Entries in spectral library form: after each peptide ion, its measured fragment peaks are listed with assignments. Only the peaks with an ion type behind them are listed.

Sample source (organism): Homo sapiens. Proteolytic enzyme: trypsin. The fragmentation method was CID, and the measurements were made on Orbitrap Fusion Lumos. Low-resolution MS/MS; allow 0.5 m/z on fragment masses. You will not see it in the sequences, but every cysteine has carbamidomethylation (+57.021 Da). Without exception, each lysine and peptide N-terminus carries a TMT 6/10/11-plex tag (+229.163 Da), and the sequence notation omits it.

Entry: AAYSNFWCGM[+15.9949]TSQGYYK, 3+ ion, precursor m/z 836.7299
376.3 36 y1
535.4 15 b3 or b7++
539.3 100 y2
540.3 24 y2 M+1
640.6 16 y9++
644.1 12 b9++
702.4 21 y3
703.5 8 y3 M+1
717.5 30 b10++
720.7 30 y10++
736.4 12 b5
759.4 97 y4
760.4 36 y4 M+1
768.2 36 b11++
802.7 30 b12-H2O++
813.4 19 y11++
875.8 10 b13++
883.5 35 b6
884.5 16 b6 M+1
887.5 23 y5
888.4 12 y5 M+1
903.8 15 b14++
974.5 18 y6
975.5 11 y6 M+1
985.9 64 b15++
1067.4 31 b16++
1075.6 10 y7
1076.6 8 y7 M+1
1229.6 23 b8
1433.6 10 b10
1434.7 10 b10 M+1
Match confidence: 0.99

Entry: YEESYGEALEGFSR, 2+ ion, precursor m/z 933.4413
365.3 9 a1
393.3 17 b1
449.3 7 y4-NH3
466.3 58 y4
494.3 12 a2
522.3 39 b2
595.3 9 y5
623.4 14 a3
651.4 48 b3
708.4 11 y6
710.4 5 a4
720.4 7 b4-H2O
738.4 29 b4
779.5 64 y7
780.4 4 y7 M+1
873.5 10 a5
883.5 12 b5-H2O
890.6 5 y8-H2O
901.5 33 b5
908.6 8 y8
924.5 38 precursor-H2O++
958.5 16 b6
965.5 34 y9
1059.5 11 a7
1087.6 72 b7
1128.6 29 y10
1140.6 4 b8-H2O
1158.6 55 b8
1197.6 7 y11-H2O
1215.7 79 y11
1271.7 47 b9
1326.7 12 y12-H2O
1344.7 62 y12
1345.7 6 y12 M+1
1372.8 5 a10
1400.7 100 b10
1401.7 6 b10 M+1
1455.7 8 y13-H2O
1457.7 16 b11
1473.7 53 y13
1576.7 4 a12
1604.8 12 b12
1673.8 6 b13-H2O
1691.8 13 b13
Match confidence: 0.99

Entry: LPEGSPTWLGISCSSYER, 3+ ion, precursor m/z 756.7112
304.2 8 y2
343.3 25 b1
467.2 31 y3
468.2 9 y3 M+1
529.9 8 y9++
554.2 22 y4
555.2 11 y4 M+1
569.4 7 b3
605.8 27 b9++
634.7 88 b10++
641.3 26 y5
642.3 12 y5 M+1
679.7 7 y11++
691.3 100 b11++
713.4 17 b5
725.5 9 b12-H2O++
734.7 69 b12++
801.3 44 y6
802.3 26 y6 M+1
813.0 19 y14-H2O++
858.4 8 b14++
888.4 61 y7
889.4 36 y7 M+1
893.5 9 b7-H2O
911.6 11 b7
912.5 7 b7 M+1
1001.4 9 y8
1002.4 7 y8 M+1
1058.5 44 y9
1097.6 12 b8
1210.7 10 b9
1267.7 8 b10
1380.7 7 b11
Match confidence: 0.99

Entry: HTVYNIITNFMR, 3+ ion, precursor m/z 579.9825
391.2 3 y6++
423.0 57 b5++
453.2 2 y3
479.6 100 b6++
536.2 24 b7++
567.4 19 y4 or b3
668.3 32 y5
730.4 4 b4
781.5 32 y6
844.5 4 b5
894.5 3 y7
957.6 3 b6
Match confidence: 0.99

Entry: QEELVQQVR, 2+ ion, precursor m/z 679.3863
330.2 17 a1
358.2 36 b1
402.3 8 y3
459.2 11 a2
487.3 49 b2
530.3 21 y4
588.4 10 a3
616.4 63 b3
629.4 22 y5
670.7 100 precursor-H2O++
729.4 75 b4
730.4 10 b4 M+1
742.5 50 y6
828.5 89 b5
871.5 70 y7
956.5 49 b6
982.6 7 y8-H2O
1000.6 78 y8
1084.6 41 b7
1183.7 46 b8
Match confidence: 0.99